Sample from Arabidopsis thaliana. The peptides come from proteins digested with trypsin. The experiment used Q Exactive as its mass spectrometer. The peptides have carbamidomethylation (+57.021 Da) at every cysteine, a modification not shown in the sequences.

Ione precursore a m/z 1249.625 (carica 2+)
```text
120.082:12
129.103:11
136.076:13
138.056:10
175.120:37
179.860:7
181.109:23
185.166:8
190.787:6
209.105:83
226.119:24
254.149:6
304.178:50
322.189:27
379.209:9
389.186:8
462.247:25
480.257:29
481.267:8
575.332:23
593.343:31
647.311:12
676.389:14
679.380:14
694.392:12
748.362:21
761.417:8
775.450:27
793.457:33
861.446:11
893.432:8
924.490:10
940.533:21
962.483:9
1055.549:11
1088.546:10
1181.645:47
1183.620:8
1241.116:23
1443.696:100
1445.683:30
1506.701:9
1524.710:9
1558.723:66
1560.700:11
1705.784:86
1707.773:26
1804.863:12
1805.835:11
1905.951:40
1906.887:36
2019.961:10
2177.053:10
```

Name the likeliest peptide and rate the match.
HALGTITVFN(+0.98)GNFYTLTTGANER, 0.99

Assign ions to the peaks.
1443.696 [y13], 1705.784 [y15], 209.105 [b2], 1558.723 [y14], 304.178 [b3-H2O], 175.120 [y1], 793.457 [b8], 593.343 [b6], 480.257 [b5], 775.450 [b8-H2O], 322.189 [b3], 462.247 [b5-H2O], 181.109 [a2], 1241.116 [precursor-NH3(2+)], 575.332 [b6-H2O], 748.362 [y7], 940.533 [b9], 676.389 [b7-H2O], 136.076 [Imm-Y], 120.082 [Imm-F], 694.392 [b7], 1804.863 [y16], 647.311 [y6], 861.446 [y8], 1055.549 [b10], 2177.053 [y20], 962.483 [y9], 379.209 [b4]

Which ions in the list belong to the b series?
b2, b3, b4, b5, b6, b7, b8, b9 and b10.

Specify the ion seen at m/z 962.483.
m/z 962.483 is identified as y9, representing the last 9 residues (TLTTGANER), charge 1+.